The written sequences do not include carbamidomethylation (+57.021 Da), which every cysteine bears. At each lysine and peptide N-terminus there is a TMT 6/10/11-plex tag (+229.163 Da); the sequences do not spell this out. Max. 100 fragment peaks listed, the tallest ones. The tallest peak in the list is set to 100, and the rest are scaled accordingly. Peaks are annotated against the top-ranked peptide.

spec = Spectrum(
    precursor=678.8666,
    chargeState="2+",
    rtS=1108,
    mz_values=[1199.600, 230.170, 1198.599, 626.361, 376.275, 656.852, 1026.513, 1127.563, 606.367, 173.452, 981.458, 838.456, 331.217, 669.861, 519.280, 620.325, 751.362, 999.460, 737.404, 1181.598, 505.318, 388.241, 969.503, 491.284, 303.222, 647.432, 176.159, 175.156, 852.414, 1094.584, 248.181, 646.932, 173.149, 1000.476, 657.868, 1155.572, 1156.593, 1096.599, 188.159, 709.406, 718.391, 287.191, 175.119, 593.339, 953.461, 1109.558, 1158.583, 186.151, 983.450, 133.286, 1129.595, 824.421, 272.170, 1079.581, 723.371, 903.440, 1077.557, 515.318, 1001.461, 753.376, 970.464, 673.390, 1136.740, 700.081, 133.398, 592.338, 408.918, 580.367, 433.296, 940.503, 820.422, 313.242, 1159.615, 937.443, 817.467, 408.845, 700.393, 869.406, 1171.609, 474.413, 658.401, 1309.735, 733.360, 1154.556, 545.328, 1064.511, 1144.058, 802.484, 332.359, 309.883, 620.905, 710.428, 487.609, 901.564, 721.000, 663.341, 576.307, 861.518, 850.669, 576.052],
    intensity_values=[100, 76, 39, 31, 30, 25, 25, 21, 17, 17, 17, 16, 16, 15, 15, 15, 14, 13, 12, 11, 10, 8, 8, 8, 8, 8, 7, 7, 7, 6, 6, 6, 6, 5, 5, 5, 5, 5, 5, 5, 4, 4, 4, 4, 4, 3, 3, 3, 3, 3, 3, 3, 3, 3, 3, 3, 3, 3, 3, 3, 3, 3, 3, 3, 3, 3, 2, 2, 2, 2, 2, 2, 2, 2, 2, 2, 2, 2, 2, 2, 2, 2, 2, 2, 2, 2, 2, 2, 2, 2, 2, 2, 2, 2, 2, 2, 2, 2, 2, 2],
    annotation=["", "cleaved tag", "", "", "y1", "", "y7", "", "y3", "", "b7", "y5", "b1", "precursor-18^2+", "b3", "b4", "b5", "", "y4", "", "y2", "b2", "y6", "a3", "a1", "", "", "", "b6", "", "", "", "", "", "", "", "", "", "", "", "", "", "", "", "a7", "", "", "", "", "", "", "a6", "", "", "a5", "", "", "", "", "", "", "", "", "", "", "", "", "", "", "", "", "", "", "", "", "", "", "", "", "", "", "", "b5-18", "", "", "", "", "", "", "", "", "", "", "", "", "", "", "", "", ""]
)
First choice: TGMTMTEK
Confidence in the match: 99%
Molecular formula: C51[13C]8H103N11[15N]2O18S2 | Monoisotopic mass: 1355.7195 Da | Intensity explained: 41% | Bond coverage: 7 of 7 | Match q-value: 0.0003

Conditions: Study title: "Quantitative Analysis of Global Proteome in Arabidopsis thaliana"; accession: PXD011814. Organism of origin: Arabidopsis thaliana. Liquid nitrogen grinding, urea lysis, TCA precipitation, trypsin digestion, TMT 6-plex labelling, high pH RP-HPLC into 18 fractions, nanoLC-MS/MS on Q Exactive with EASY-nLC 1000. Conditions of this sample: material: seedling. The proteins had been digested by trypsin. Peptides were fragmented with HCD and the spectra were recorded on Q Exactive.